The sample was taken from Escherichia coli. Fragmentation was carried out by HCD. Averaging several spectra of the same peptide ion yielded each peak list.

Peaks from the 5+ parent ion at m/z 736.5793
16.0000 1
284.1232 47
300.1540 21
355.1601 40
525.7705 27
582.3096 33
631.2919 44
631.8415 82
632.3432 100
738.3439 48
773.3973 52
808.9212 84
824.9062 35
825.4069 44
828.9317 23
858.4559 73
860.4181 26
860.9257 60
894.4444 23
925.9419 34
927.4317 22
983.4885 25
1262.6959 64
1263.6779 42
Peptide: RAEIVAGSEHIVPADAVIMAFGFRPHNM[Oxidation]EWLAK
Estimated confidence: high
Mods: oxidation on M28
Theoretical neutral mass: 3677.8599 Da
Share of listed intensity explained: 70%
Protein match: Glutamate synthase [NADPH] small chain (gltD, P09832)
Protein positions: 379-411
Species: Escherichia coli
Residues the ladder does not order: R1-H10, P13-D15, F21-K33
Identified fragments: {"b12^2 13C": 632.3432, "b16^2": 808.9212, "b12^2": 631.8415, "b17^2": 858.4559, "b12": 1262.6959, "b15^2": 773.3973, "int PAD": 284.1232, "y13^2 13C": 825.4069, "int PADA": 355.1601, "y13^2": 824.9062, "y15^2": 925.9419, "b11^2": 582.3096, "b10^2": 525.7705, "y14^2": 860.4181}